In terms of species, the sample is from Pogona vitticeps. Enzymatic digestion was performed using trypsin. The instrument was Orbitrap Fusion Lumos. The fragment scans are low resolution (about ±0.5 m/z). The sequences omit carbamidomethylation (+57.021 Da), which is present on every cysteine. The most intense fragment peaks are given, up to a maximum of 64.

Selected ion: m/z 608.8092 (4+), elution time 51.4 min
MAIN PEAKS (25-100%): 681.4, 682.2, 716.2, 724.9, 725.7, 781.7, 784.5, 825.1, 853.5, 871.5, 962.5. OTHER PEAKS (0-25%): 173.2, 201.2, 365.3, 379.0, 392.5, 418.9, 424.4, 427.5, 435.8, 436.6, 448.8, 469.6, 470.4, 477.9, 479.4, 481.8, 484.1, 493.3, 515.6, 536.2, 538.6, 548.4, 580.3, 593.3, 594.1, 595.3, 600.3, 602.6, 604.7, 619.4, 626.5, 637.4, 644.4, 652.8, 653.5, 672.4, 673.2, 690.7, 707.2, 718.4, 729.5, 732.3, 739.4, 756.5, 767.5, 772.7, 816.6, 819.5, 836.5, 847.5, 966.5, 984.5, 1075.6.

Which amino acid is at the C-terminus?
Residue: lysine (K).

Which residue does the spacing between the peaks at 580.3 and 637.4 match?
The residue matching the gap of 57.1 is glycine (G), residue mass 57.0.

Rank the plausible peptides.
- NLHQSGFSLSGTQIDEGIRSASK, very high

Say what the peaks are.
365.3 -> b3+ | 424.4 -> y8++ | 436.6 -> b8++ | 481.8 -> y9++ | 493.3 -> b4+ | 538.6 -> y10++ | 548.4 -> y5+ | 580.3 -> b5+ | 602.6 -> y11++ | 604.7 -> parent-H2O++++ | 619.4 -> b6-H2O+ | 637.4 -> b6+ | 652.8 -> y12++ | 672.4 -> y13-H2O++ | 681.4 -> y13++ | 716.2 -> y14-H2O++ | 718.4 -> y7+ | 724.9 -> y14++ | 756.5 -> a7+ | 767.5 -> b7-NH3+ | 772.7 -> y15-H2O++ | 781.7 -> y15++ | 784.5 -> b7+ | 825.1 -> y16++ | 847.5 -> y8+ | 853.5 -> b8-H2O+ | 871.5 -> b8+ | 962.5 -> y9+ | 966.5 -> b9-H2O+ | 984.5 -> b9+ | 1075.6 -> y10+

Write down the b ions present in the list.
b3, b4, b5, b6, b7, b8 and b9.